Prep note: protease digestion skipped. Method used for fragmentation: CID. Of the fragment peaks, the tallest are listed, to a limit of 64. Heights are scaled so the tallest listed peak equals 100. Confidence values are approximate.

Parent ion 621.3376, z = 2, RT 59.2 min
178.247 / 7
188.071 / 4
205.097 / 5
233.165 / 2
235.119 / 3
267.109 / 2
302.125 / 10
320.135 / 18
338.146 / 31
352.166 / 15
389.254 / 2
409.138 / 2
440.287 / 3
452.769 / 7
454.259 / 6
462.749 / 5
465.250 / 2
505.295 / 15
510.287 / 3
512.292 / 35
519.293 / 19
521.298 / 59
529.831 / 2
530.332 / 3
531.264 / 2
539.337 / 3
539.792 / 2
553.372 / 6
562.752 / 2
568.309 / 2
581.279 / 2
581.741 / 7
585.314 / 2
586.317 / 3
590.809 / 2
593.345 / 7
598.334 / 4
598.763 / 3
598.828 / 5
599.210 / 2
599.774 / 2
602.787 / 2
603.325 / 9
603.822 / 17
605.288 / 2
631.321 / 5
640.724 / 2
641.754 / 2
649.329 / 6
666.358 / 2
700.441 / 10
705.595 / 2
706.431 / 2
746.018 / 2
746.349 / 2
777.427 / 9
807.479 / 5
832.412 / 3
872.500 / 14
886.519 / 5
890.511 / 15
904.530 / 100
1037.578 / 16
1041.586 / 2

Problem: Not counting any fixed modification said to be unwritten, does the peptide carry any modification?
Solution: Nope.

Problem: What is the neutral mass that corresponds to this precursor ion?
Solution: It is 1240.661 Da, since (m/z − 1.00728) × 2 gives that value.

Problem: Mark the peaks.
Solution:
205.097 → y(1)
235.119 → internal-HP
267.109 → internal-EH
320.135 → b(3)-18
338.146 → b(3)
352.166 → y(2)
389.254 → internal-KIF
440.287 → internal-PTIK
452.769 → y(7)^2
465.250 → y(3)
510.287 → b(9)-18^2
512.292 → y(8)-18^2
519.293 → b(9)^2
521.298 → y(8)^2
553.372 → internal-PTIKI
593.345 → y(4)
631.321 → b(6)-18
649.329 → b(6)
700.441 → internal-PTIKIF
706.431 → y(5)
777.427 → b(7)
807.479 → y(6)
872.500 → b(8)-18
886.519 → y(7)-18
890.511 → b(8)
904.530 → y(7)
1037.578 → b(9)
1041.586 → y(8)

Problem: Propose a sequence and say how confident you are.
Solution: AEHPTIKIFW
Match confidence: confident
Other candidates: none

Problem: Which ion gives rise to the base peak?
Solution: You are looking at y(7) at m/z 904.530, which corresponds to the last 7 residues (PTIKIFW), charge 1+.

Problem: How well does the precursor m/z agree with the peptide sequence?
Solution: The error is +0.2 ppm, given a calculated m/z of 621.3375.